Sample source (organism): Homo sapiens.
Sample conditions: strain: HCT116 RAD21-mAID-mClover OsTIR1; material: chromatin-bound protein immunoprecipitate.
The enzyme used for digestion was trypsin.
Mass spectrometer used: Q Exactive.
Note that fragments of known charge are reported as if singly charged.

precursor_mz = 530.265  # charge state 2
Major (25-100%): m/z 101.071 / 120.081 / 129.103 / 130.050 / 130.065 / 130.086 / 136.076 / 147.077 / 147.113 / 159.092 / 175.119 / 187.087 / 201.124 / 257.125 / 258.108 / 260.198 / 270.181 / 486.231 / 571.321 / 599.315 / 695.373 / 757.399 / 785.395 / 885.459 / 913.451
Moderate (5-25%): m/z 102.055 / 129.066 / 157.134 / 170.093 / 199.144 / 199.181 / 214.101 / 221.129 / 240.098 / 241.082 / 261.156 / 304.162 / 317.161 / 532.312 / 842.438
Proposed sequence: RAEEIWQQ - secure, 98%
Elemental formula: C46H70N14O15
Theoretical neutral mass: 1058.5145 Da
Explained intensity: 48%
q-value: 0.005
From protein: Nucleolar transcription factor 1 (UBTF, P17480)
Taxon: Homo sapiens
Observed mass: 1058.515 Da
Peak labels: 101.071 (Q immonium) | 102.055 (E immonium) | 129.066 (y1-H2O) | 130.050 (y1-NH3) | 147.077 (y1) | 159.092 (W immonium) | 257.125 (y2-H2O) | 258.108 (y2-NH3) | 486.231 (b4) | 571.321 (a5) | 599.315 (b5) | 757.399 (a6) | 785.395 (b6) | 885.459 (a7) | 913.451 (b7)